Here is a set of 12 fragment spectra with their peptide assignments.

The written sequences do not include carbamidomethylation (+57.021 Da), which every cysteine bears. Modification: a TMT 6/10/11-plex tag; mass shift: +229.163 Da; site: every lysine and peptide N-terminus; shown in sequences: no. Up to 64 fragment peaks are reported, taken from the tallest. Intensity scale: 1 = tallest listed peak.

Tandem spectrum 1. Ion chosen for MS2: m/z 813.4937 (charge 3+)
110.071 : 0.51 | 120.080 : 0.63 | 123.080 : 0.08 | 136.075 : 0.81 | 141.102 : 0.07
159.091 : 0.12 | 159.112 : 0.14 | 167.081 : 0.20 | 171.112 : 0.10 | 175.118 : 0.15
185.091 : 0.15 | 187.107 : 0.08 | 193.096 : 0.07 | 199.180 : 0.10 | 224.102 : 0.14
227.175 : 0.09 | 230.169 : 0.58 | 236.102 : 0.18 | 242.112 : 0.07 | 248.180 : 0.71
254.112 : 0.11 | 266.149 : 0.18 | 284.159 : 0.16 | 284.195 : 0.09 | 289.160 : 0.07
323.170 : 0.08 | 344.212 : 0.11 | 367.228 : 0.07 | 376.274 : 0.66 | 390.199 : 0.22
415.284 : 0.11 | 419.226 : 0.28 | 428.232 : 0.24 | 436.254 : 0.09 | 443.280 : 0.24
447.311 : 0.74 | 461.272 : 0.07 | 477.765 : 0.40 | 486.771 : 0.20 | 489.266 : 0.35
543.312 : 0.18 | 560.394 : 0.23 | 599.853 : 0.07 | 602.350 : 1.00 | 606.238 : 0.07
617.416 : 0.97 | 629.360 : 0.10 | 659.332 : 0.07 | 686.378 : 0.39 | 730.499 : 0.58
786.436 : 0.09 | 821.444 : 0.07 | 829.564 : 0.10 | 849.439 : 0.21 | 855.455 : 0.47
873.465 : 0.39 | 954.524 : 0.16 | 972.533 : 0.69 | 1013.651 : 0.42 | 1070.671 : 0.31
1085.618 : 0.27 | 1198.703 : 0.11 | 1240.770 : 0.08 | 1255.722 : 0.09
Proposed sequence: CVLPSSVIIGLGPSVLGLAK
Probability: 99%
Annotated peaks: 602.350 (b3), 617.416 (y4), 447.311 (y2), 972.533 (b7), 376.274 (y1), 730.499 (y5), 230.169 (intact tag), 855.455 (b6-H2O), 1013.651 (y8), 873.465 (b6), 489.266 (b2), 1070.671 (y9), 1085.618 (b8), 560.394 (y3), 390.199 (b1), 167.081 (internal PS-H2O), 266.149 (internal PSV-H2O), 284.159 (internal PSV), 954.524 (b7-H2O), 185.091 (internal PS), 159.112 (internal SV-CO), 224.102 (internal GPS-H2O), 1198.703 (b9), 415.284 (y6++), 829.564 (y6), 199.180 (internal II-CO), 171.112 (internal IG), 786.436 (b5), 284.195 (internal IIG), 1255.722 (b10), 227.175 (internal II), 1240.770 (y11), 187.107 (internal SV), 461.272 (a2), 242.112 (internal GPS)

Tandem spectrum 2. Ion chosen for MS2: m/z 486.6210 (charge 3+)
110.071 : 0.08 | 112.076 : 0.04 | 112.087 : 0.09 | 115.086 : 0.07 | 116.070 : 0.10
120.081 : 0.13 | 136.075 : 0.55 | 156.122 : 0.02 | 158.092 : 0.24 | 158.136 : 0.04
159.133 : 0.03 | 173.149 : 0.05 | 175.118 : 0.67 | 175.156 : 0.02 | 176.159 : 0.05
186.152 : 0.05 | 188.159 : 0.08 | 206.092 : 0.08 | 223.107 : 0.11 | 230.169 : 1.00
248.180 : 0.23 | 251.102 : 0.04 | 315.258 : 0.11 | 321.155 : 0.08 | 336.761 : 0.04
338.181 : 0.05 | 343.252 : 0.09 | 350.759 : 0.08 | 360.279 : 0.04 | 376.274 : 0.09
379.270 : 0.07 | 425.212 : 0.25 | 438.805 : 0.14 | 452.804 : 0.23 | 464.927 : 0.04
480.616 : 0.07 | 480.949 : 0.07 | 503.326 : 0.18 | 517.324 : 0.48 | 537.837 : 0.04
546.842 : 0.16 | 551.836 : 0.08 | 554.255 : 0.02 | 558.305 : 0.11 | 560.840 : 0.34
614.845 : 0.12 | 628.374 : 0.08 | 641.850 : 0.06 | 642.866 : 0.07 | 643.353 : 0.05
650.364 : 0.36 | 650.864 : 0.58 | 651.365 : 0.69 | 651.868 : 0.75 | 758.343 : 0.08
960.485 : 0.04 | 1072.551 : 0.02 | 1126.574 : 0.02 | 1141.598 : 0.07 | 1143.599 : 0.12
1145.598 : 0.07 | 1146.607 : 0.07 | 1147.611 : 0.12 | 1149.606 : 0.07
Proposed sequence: LKGFESYR
Probability: 99%
Annotated peaks: 230.169 (intact tag), 175.118 (y1), 136.075 (imm(Y)), 517.324 (b5++), 560.840 (b6++), 425.212 (y3), 158.092 (y1-NH3), 452.804 (b4++), 120.081 (imm(F)), 558.305 (y7++), 315.258 (a1), 112.087 (imm(R-NH3)), 343.252 (b1), 321.155 (y2-NH3), 551.836 (b6-H2O++), 758.343 (y6), 350.759 (b2++), 379.270 (b3++), 480.949 (p-NH3+++), 480.616 (p-H2O+++), 338.181 (y2), 554.255 (y4)

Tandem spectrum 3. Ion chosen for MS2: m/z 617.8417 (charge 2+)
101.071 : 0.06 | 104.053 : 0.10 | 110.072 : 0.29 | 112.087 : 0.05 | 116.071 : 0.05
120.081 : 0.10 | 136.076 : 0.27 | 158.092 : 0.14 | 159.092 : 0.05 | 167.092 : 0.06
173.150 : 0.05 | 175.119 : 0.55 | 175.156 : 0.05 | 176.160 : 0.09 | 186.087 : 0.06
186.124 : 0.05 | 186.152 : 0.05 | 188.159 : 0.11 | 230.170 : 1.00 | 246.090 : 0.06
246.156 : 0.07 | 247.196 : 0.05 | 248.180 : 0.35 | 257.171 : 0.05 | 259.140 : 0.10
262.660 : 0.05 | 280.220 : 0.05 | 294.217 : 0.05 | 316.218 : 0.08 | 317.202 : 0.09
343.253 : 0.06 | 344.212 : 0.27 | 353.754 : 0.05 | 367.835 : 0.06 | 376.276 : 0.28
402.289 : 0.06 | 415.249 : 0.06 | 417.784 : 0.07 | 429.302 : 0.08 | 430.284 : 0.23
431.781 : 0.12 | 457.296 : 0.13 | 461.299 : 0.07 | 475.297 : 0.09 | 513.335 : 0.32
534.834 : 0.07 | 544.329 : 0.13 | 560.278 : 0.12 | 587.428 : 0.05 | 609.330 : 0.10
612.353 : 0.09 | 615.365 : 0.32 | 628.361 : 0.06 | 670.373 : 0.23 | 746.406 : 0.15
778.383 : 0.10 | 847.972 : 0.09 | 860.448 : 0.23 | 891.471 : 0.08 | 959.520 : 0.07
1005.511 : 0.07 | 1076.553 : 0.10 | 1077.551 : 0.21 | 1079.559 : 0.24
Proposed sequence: NLSAMNVTR
Probability: 99%
Annotated peaks: 230.170 (intact tag), 175.119 (y1), 615.365 (b4), 344.212 (b1), 860.448 (b6), 746.406 (b5), 158.092 (y1-NH3), 457.296 (b2), 544.329 (b3), 259.140 (y2-NH3), 778.383 (y7), 104.053 (imm(M)), 609.330 (p-NH3++), 316.218 (a1), 891.471 (y8), 429.302 (a2), 959.520 (b7), 112.087 (imm(R-NH3))

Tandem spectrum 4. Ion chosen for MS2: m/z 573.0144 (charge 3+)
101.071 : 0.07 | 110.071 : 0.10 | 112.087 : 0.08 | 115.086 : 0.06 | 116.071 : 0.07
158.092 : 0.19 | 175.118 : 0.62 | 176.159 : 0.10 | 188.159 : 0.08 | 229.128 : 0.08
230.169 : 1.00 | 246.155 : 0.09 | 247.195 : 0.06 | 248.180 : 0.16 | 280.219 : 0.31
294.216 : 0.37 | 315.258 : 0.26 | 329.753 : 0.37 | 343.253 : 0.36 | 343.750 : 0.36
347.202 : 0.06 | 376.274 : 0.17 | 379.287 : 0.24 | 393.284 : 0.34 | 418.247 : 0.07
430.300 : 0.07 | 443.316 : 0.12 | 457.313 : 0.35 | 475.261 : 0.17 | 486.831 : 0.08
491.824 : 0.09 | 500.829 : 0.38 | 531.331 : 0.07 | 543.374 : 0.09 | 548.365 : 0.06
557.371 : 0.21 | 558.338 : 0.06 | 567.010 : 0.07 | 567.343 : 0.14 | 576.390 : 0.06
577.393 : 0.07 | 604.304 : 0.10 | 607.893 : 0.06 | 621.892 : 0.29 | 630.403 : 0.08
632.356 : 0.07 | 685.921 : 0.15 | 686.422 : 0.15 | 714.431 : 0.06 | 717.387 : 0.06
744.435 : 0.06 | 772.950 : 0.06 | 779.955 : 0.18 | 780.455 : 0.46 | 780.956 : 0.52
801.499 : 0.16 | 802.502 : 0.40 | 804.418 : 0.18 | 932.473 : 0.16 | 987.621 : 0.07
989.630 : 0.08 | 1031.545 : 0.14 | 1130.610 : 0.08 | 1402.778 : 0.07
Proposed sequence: KVVQSLEQTAR
Probability: 99%
Annotated peaks: 230.169 (intact tag), 175.118 (y1), 500.829 (b5++), 294.216 (b1++), 343.750 (b2++), 457.313 (b4++), 393.284 (b3++), 621.892 (b7++), 557.371 (b6++), 158.092 (y1-NH3), 804.418 (y7), 475.261 (y4), 932.473 (y8), 686.422 (b8++ 13C), 685.921 (b8++), 567.343 (p-NH3+++), 1031.545 (y9), 604.304 (y5), 246.155 (y2), 491.824 (b5-H2O++), 1130.610 (y10), 229.128 (y2-NH3), 112.087 (imm(R-NH3)), 101.071 (imm(Q)), 567.010 (p-H2O+++), 548.365 (b6-H2O++), 717.387 (y6), 347.202 (y3)

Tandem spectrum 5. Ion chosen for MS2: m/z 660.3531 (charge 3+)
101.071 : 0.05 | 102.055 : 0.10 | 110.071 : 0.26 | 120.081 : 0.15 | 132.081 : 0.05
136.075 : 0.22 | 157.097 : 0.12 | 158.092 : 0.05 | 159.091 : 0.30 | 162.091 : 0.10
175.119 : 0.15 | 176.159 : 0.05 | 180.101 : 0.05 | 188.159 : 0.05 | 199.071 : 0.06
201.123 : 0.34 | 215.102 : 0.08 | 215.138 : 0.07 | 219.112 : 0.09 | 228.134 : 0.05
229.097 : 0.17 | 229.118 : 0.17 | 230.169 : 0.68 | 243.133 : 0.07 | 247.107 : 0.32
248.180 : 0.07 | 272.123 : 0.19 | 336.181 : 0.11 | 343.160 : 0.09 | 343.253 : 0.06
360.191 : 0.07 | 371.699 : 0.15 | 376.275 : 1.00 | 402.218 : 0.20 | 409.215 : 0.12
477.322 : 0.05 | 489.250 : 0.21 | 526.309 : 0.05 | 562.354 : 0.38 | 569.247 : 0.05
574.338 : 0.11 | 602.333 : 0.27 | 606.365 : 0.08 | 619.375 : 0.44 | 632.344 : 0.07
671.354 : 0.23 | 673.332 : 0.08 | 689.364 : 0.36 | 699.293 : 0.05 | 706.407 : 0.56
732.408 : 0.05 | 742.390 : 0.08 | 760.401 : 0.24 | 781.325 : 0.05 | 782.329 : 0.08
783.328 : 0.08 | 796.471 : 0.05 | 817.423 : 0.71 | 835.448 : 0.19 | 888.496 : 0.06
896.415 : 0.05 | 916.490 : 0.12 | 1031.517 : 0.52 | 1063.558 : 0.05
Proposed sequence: GDSLSAGVDLESGWK
Probability: 99%
Annotated peaks: 376.275 (y1), 817.423 (b7), 230.169 (intact tag), 706.407 (y4), 1031.517 (b9), 619.375 (y3), 562.354 (y2), 689.364 (b5), 201.123 (internal SL), 159.091 (imm(W)), 602.333 (b4), 760.401 (b6), 671.354 (b5-H2O), 489.250 (b3), 402.218 (b2), 835.448 (y5), 272.123 (internal GVD), 229.118 (internal DL), 157.097 (internal GV), 916.490 (b8), 574.338 (a4), 102.055 (imm(E)), 343.160 (internal AGVD), 742.390 (b6-H2O), 215.102 (internal VD), 215.138 (internal LE-CO), 243.133 (internal LE), 888.496 (a8), 732.408 (a6), 1063.558 (y7), 228.134 (internal AGV)

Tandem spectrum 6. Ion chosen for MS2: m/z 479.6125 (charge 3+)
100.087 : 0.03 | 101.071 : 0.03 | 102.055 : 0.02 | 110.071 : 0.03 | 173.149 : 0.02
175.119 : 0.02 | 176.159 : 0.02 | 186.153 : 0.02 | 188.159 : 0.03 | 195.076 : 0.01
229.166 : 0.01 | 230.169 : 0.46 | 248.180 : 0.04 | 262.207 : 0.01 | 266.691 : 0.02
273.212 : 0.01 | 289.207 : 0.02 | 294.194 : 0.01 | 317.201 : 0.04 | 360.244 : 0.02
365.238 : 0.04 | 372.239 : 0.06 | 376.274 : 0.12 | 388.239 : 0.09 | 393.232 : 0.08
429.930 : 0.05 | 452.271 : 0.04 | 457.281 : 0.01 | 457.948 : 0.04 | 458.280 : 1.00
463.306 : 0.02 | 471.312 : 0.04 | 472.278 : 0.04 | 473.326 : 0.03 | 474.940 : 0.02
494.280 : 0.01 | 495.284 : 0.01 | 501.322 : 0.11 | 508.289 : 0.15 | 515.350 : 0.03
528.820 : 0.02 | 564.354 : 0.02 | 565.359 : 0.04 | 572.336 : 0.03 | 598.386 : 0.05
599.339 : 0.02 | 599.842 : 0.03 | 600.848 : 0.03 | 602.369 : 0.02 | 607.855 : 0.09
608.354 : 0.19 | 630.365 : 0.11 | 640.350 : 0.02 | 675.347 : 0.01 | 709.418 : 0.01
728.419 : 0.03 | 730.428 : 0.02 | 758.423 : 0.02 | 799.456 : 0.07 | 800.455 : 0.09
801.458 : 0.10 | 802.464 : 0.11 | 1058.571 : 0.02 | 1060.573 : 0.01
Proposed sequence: SALEQM(ox)RK
Probability: 99%
Annotated peaks: 458.280 (p-CH4SO+++), 230.169 (intact tag), 376.274 (y1), 501.322 (b3), 630.365 (b4), 388.239 (b2), 317.201 (b1), 101.071 (imm(Q)), 515.350 (y2-NH3), 473.326 (a3), 102.055 (imm(E)), 602.369 (a4), 266.691 (y2++), 758.423 (b5), 360.244 (a2), 730.428 (a5), 289.207 (a1)

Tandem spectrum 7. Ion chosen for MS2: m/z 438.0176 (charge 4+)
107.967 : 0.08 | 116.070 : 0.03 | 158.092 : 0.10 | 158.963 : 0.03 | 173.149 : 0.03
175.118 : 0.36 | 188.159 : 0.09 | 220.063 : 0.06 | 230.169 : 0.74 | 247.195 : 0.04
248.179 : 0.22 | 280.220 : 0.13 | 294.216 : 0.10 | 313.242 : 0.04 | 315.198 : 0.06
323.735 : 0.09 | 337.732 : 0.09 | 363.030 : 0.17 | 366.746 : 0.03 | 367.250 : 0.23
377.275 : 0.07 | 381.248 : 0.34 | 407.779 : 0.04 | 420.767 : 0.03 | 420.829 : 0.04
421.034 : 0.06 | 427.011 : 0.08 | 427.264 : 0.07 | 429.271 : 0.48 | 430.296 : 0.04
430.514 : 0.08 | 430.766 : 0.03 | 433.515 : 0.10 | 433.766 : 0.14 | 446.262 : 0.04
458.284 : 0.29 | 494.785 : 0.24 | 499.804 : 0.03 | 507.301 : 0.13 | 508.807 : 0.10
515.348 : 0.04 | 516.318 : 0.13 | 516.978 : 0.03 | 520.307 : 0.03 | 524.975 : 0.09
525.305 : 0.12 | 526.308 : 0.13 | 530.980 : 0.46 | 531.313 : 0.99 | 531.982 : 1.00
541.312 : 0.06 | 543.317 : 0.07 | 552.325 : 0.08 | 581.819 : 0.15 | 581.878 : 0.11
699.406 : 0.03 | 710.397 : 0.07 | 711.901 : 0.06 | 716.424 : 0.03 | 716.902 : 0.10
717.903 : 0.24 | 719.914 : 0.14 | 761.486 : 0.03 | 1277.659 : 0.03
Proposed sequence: KSSPGTSNKR
Probability: 99%
Annotated peaks: 230.169 (intact tag), 175.118 (y1), 381.248 (b3++), 458.284 (b5++), 494.785 (y7++), 581.819 (y9++), 433.766 (p-NH3++++), 433.515 (p-H2O++++), 508.807 (b6++), 158.092 (y1-NH3), 294.216 (b1++), 337.732 (b2++), 552.325 (b7++), 543.317 (b7-H2O++), 315.198 (y3-NH3++), 446.262 (y6++), 515.348 (y2-NH3), 499.804 (b6-H2O++), 716.424 (y4-NH3), 420.767 (b4-H2O++), 761.486 (b3)

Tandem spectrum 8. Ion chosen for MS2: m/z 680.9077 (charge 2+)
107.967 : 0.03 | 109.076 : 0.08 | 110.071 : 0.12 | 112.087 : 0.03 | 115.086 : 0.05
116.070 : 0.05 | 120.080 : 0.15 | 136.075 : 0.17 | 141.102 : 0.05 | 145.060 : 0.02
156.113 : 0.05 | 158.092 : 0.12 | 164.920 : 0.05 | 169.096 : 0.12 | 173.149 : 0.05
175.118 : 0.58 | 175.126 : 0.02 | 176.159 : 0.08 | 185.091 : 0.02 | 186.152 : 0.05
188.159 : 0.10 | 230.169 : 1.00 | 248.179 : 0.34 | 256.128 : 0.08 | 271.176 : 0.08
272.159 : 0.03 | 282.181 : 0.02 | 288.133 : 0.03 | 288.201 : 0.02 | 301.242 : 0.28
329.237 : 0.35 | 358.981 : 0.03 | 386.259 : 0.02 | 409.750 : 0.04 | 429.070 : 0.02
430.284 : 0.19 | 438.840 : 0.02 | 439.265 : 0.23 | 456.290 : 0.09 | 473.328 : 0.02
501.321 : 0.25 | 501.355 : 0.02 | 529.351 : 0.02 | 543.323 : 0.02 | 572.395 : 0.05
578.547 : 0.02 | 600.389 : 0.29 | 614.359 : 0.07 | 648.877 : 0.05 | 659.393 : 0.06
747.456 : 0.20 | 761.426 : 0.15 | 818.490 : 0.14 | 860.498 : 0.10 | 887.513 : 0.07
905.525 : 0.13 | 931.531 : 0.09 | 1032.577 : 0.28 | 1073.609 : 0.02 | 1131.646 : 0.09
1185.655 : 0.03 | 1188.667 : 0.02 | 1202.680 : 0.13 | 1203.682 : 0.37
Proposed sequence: VTAVFASPALR
Probability: 99%
Annotated peaks: 230.169 (intact tag), 175.118 (y1), 329.237 (b1), 600.389 (b4), 301.242 (a1), 1032.577 (y10), 501.321 (b3), 439.265 (y4-NH3), 747.456 (b5), 430.284 (b2), 761.426 (y7), 120.080 (imm(F)), 818.490 (b6), 905.525 (b7), 158.092 (y1-NH3), 169.096 (internal PA), 860.498 (y8), 456.290 (y4), 931.531 (y9), 256.128 (internal ASP), 271.176 (y2-NH3), 614.359 (y6), 887.513 (b7-H2O), 141.102 (internal PA-CO), 572.395 (a4), 272.159 (internal TAV), 112.087 (imm(R-NH3)), 185.091 (internal SP), 543.323 (y5), 282.181 (internal PAL), 473.328 (a3), 288.201 (y2), 1073.609 (b9)

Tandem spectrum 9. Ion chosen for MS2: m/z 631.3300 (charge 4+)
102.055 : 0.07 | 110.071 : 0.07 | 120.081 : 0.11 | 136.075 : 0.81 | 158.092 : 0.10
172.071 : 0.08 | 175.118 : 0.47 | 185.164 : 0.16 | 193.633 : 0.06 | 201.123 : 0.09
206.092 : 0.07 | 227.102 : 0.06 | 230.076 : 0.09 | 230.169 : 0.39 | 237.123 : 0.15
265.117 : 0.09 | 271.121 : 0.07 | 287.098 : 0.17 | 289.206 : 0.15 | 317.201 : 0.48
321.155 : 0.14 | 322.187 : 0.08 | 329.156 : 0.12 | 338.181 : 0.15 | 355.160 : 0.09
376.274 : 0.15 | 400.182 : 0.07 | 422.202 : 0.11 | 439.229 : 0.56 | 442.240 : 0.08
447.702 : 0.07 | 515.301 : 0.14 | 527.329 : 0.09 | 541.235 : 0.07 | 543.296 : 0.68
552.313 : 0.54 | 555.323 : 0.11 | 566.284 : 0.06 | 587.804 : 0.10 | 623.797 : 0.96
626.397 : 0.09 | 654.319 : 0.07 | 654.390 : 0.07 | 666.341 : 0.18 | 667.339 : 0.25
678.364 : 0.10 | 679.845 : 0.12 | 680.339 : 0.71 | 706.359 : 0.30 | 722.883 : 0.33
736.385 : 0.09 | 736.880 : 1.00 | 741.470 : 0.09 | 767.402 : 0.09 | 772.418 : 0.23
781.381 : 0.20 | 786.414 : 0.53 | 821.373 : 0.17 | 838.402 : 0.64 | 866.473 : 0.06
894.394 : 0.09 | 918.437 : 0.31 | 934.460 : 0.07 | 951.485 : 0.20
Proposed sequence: SPEYPDGRDIIVIGNDITYR
Probability: 99%
Annotated peaks: 736.880 (b11++), 623.797 (b9++), 136.075 (imm(Y)), 680.339 (b10++), 543.296 (b3), 838.402 (y7), 439.229 (y3), 552.313 (y4), 786.414 (b12++), 317.201 (b1), 175.118 (y1), 230.169 (intact tag), 918.437 (b6), 706.359 (b4), 667.339 (y5), 951.485 (y8), 781.381 (y6), 821.373 (y7-NH3), 287.098 (internal GND), 289.206 (a1), 237.123 (internal TY-CO), 338.181 (y2), 515.301 (a3), 321.155 (y2-NH3), 329.156 (internal DGR), 422.202 (y3-NH3), 158.092 (y1-NH3), 678.364 (a4), 265.117 (internal TY), 230.076 (internal ND), 172.071 (internal GN), 442.240 (internal GRDI), 541.235 (internal PDGRD), 654.319 (internal PDGRDI), 400.182 (internal IGND), 934.460 (y8-NH3), 102.055 (imm(E)), 566.284 (b8++), 227.102 (internal PE)

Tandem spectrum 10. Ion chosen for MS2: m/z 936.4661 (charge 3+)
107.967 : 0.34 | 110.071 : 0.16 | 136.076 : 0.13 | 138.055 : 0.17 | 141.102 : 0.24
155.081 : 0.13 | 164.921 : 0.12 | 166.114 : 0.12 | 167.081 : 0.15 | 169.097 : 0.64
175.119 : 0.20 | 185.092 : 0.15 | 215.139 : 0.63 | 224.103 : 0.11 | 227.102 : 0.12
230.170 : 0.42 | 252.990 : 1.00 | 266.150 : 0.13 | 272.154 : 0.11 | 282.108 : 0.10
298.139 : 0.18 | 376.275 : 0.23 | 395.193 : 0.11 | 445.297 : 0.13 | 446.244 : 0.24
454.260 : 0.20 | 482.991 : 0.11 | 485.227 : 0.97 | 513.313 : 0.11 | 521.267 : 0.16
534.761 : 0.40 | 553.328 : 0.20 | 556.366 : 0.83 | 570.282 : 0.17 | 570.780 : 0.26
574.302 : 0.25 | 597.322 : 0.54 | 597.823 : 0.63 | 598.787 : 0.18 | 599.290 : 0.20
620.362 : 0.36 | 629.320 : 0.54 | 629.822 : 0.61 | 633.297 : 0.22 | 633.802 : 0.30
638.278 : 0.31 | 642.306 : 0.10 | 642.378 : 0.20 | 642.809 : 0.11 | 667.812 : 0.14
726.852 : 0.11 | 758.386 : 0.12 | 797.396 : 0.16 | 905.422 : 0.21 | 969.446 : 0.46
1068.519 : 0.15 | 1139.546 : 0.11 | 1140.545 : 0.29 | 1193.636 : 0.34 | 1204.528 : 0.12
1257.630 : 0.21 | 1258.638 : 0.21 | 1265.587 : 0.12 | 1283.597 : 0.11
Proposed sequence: SHVEDGDVAGSPAVPPAEQDPM(ox)K
Probability: 99%
Annotated peaks: 485.227 (b7++), 556.366 (y3-CH4SO), 597.823 (y9-CH4SO++ 13C), 629.822 (y9++ 13C), 629.320 (y9++), 597.322 (y9-CH4SO++), 969.446 (b7), 230.170 (intact tag), 534.761 (b8++), 620.362 (y3), 1193.636 (y9-CH4SO), 638.278 (internal PPAEQD), 633.802 (b11-H2O++ 13C), 376.275 (y1), 633.297 (b11-H2O++), 1258.638 (y9 13C), 1257.630 (y9), 599.290 (b10++ 13C), 454.260 (b2), 553.328 (b3), 298.139 (internal PAE), 598.787 (b10++), 570.282 (b9++), 110.071 (imm(H)), 797.396 (b5), 1068.519 (b8), 266.150 (internal PPA), 1265.587 (b11-H2O), 642.809 (b11++ 13C), 1139.546 (b9), 395.193 (internal PPAE), 1283.597 (b11), 642.306 (b11++)

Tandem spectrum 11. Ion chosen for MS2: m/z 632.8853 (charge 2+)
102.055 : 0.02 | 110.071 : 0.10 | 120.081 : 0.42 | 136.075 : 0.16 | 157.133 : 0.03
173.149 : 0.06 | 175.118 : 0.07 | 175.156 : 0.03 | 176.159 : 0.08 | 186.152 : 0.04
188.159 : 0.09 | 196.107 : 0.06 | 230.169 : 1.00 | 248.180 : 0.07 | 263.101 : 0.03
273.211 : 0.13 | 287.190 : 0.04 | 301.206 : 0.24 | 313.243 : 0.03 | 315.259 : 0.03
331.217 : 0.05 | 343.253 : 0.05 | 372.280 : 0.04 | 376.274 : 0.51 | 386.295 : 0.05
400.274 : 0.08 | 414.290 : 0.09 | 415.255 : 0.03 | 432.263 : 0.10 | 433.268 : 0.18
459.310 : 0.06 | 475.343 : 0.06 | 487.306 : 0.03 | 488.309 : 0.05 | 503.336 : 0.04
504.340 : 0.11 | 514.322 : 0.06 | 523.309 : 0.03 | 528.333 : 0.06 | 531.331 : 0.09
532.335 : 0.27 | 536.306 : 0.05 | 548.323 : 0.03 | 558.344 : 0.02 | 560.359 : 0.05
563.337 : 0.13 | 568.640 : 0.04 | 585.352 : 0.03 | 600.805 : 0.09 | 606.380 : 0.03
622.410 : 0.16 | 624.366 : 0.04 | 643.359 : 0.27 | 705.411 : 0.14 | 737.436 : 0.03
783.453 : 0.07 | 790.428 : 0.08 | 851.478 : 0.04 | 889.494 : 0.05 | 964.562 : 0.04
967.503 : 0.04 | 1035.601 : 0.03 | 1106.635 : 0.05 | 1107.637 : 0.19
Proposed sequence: ALNDFVK
Probability: 99%
Annotated peaks: 230.169 (intact tag), 376.274 (y1), 120.081 (imm(F)), 643.359 (b4), 301.206 (b1), 622.410 (y3), 273.211 (a1), 414.290 (b2), 790.428 (b5), 475.343 (y2), 528.333 (b3), 889.494 (b6), 386.295 (a2), 851.478 (y5), 964.562 (y6), 624.366 (p-NH3++), 737.436 (y4)

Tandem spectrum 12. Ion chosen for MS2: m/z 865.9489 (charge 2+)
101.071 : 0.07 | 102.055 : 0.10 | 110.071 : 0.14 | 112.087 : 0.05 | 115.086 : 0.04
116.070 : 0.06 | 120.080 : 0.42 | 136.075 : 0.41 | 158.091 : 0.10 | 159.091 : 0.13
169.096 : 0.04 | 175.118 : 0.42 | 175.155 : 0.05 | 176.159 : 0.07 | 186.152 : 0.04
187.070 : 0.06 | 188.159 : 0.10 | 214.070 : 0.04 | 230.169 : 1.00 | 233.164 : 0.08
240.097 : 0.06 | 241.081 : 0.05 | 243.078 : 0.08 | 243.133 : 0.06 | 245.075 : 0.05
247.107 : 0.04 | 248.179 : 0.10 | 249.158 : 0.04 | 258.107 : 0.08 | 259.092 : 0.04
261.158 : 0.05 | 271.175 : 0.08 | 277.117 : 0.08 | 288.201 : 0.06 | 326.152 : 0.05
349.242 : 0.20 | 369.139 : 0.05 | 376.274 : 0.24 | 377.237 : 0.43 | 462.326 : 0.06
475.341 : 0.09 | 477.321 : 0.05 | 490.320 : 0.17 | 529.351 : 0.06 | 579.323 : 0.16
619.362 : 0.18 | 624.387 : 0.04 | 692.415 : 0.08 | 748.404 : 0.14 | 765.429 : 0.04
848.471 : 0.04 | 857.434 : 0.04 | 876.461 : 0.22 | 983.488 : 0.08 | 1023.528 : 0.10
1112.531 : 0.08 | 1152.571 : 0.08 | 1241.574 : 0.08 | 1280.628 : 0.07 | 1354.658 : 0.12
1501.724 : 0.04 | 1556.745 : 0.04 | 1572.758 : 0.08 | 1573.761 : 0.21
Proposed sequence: FIEEQFEQYLR
Probability: 99%
Annotated peaks: 230.169 (intact tag), 377.237 (b1), 175.118 (y1), 120.080 (imm(F)), 136.075 (imm(Y)), 876.461 (b5), 349.242 (a1), 619.362 (b3), 490.320 (b2), 579.323 (y4), 748.404 (b4), 1354.658 (y10), 158.091 (y1-NH3), 102.055 (imm(E)), 1023.528 (b6), 1152.571 (b7), 258.107 (internal EQ), 1241.574 (y9), 277.117 (internal FE), 1112.531 (y8), 983.488 (y7), 271.175 (y2-NH3), 101.071 (imm(Q)), 1280.628 (b8), 240.097 (internal EQ-H2O), 243.133 (internal IE), 462.326 (a2), 288.201 (y2), 112.087 (imm(R-NH3)), 241.081 (internal EE-H2O), 857.434 (p-NH3++), 259.092 (internal EE), 848.471 (a5)

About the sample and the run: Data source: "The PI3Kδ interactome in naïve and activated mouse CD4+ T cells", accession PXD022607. Organism of origin: Mus musculus. Conditions of this sample: material: CD4+ T cell blasts; extract: streptavidin affinity purification; mixed: p110δ-AviTag vs control pull-down, unstimulated vs TCR-stimulated. The protease used was trypsin. Instrument: Q Exactive Plus, HCD.